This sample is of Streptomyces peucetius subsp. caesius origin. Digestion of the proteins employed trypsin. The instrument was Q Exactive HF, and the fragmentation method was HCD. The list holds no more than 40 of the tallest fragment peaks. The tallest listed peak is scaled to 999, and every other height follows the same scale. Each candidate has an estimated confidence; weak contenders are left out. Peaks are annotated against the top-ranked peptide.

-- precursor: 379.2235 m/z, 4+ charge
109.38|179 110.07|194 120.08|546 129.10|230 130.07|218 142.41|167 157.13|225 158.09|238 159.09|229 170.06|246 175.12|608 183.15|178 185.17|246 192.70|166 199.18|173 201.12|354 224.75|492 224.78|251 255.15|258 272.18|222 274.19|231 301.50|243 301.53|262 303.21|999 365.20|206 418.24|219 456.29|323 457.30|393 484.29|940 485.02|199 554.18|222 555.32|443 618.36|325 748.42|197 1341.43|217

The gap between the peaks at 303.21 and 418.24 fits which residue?
The two peaks differ by 115.03; this matches aspartate (D), residue mass 115.03.

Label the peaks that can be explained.
175.12 (y1 +R) | 303.21 (y2 +K) | 418.24 (y3 +D) | 618.36 (y5 +TV) | 484.29 (b4) | 555.32 (b5 +A) | 158.09 (y1-NH3) | 365.20 (y6-H2O++) | 456.29 (a4)

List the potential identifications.
VRLDALVETVDKR
How sure: 99%

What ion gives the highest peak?
At m/z 303.21 the ion is y2, which denotes the last 2 residues (KR), charge 1+.

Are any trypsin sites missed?
No cut occurred after R2 and K12, so the count is 2.

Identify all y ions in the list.
y1, y2, y3 and y5.